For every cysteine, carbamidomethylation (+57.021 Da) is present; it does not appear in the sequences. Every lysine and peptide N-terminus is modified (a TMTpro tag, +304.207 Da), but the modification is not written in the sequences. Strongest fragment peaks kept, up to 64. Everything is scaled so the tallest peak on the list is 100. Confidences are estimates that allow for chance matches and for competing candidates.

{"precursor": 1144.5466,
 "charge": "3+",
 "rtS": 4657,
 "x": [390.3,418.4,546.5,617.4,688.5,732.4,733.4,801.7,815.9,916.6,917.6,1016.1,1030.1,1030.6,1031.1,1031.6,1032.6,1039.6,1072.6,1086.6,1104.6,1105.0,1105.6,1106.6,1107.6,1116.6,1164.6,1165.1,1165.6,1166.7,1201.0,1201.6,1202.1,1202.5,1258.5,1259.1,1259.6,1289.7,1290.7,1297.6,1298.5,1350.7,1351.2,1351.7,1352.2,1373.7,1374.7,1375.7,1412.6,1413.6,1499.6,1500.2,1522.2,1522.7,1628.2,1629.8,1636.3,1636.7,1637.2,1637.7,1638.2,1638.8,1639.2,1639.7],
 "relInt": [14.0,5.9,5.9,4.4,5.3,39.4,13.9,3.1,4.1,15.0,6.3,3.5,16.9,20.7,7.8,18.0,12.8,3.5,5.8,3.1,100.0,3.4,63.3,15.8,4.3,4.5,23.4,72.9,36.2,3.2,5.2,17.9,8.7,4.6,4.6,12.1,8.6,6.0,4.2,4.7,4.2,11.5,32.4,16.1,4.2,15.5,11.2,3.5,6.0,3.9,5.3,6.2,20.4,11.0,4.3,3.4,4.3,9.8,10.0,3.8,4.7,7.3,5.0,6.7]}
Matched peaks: {"390.3": "y4", "732.4": "y8", "1104.6": "y12", "1373.7": "y15 +PGN[Deamidated]", "1201.0": "y25(2+)", "418.4": "b1 +L", "546.5": "b2 +Q", "617.4": "b3 +A", "688.5": "b4 +A", "801.7": "b5 +L", "916.6": "b6 +D", "1289.7": "b9 +DEE", "815.9": "b13(2+)", "1030.1": "b17(2+)", "1164.6": "b20(2+) +PGN[Deamidated]", "1350.7": "b24(2+)", "1522.2": "b28(2+)", "1086.6": "y12-18", "1259.6": "y14-17", "733.4": "y8+i", "917.6": "b6+i", "1290.7": "b9+i", "1374.7": "y15+i"}
Rank 1: LQAALDDEEAGGRPAMEPGN[Deamidated]GSLDLGGDSAGR - 90%
Precursor error: -1.5 ppm
Species: Homo sapiens
Neutral mass: 3430.618 Da
Order not fixed by the main ion series: A10-R13, P14-E17, P18-N20, G21-D24, L25-D28, S29-R32

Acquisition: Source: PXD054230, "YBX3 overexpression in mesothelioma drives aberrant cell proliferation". Sample from Homo sapiens. The sample: material: cultured cells; mixed conditions: mesothelioma patient-derived cell lines 7T, 8T, 13T and healthy primary control cells. Peptides were generated by digestion with trypsin. For these measurements the instrument was Orbitrap Fusion Lumos and fragmentation was done by CID. Fragment masses are of low resolution, good to about 0.5 m/z.